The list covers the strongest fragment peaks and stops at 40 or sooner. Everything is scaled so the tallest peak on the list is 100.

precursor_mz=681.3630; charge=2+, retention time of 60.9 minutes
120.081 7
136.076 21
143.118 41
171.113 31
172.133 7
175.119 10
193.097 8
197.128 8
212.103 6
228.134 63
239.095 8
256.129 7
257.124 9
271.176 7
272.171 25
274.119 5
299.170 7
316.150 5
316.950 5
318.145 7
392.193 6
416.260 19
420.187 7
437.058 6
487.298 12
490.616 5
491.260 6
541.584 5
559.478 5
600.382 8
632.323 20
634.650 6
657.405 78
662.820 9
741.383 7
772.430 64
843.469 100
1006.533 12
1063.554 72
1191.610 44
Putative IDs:
* AVGAGYADGLAGLAR, 99%
PTMs: none
Error: +1.1 ppm
Intensity explained: 76%
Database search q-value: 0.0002
Taxon: Candidatus Thiodictyon
Precursor neutral mass: 1360.711 Da
Matched peaks: 843.469 -> y(9) | 657.405 -> y(7) | 1063.554 -> y(11) | 772.430 -> y(8) | 228.134 -> b(3) | 1191.610 -> y(13) | 143.118 -> a(2) | 171.113 -> b(2) | 136.076 -> imm. Y | 416.260 -> y(4) | 1006.533 -> y(10) | 487.298 -> y(5) | 175.119 -> y(1) | 600.382 -> y(6) | 271.176 -> a(4) | 299.170 -> b(4)

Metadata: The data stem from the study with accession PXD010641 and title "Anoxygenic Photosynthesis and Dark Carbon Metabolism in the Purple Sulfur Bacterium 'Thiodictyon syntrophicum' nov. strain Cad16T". The origin of the sample is Candidatus Thiodictyon syntrophicum str. Cad16. Conditions of this sample: strain: Cad16T; genome: GCA_002813775.1; material: cells from in situ dialysis bag culture; medium: autotrophic Pfennig's medium II; setting: Lake Cadagno chemocline, in situ. Digestion: trypsin. Fragment spectra were generated by HCD and measured on Q Exactive.